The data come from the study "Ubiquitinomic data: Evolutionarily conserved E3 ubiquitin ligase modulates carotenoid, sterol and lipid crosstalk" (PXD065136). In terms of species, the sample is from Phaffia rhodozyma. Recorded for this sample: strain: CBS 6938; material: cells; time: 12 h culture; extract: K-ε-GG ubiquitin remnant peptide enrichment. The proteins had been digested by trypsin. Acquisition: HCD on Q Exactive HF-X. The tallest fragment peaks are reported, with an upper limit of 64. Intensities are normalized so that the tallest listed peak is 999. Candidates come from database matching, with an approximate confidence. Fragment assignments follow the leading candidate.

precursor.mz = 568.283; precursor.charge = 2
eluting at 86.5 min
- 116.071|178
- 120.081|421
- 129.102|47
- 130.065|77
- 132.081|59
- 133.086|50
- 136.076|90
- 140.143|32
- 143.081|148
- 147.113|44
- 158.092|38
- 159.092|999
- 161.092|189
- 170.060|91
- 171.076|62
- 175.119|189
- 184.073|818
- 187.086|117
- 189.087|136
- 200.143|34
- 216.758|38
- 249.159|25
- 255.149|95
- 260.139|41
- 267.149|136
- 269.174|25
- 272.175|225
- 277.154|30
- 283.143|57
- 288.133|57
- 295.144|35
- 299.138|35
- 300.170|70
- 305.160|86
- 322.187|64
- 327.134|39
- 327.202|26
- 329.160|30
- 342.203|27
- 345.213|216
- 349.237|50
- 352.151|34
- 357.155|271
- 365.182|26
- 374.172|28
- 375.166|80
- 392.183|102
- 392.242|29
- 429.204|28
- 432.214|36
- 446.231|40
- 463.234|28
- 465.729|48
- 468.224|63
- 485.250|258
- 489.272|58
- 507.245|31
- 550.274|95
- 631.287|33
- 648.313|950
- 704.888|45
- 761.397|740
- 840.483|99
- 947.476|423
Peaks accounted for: 175.119 -> y(1) +R, 322.187 -> y(2) +F, 485.250 -> y(3) +Y, 648.313 -> y(4) +Y, 761.397 -> y(5) +L, 947.476 -> y(6) +W, 189.087 -> b(2) +ST, 375.166 -> b(3) +W, 158.092 -> y(1)-NH3, 305.160 -> y(2)-NH3, 468.224 -> y(3)-NH3, 631.287 -> y(4)-NH3, 465.729 -> y(6)-NH3++, 171.076 -> b(2)-H2O, 357.155 -> b(3)-H2O, 161.092 -> a(2), 249.159 -> int LY-CO, 260.139 -> int TW-CO, 272.175 -> int WL-CO, 277.154 -> int LY, 288.133 -> int TW, 299.138 -> int YY-CO, 300.170 -> int WL, 327.134 -> int YY, 463.234 -> int WLY, 120.081 -> F immonium, 136.076 -> Y immonium, 159.092 -> W immonium
Candidates, best first:
1. STWLYYFR, confident
PTMs: none
Calculated mass: 1134.5498 Da
Share of listed intensity explained: 65%
Cleavages seen: 6 of 7
Protein match: Multidrug resistance-associated abc transporter (A0A0F7SSN3)
Species: Phaffia rhodozyma
Measured neutral mass: 1134.551 Da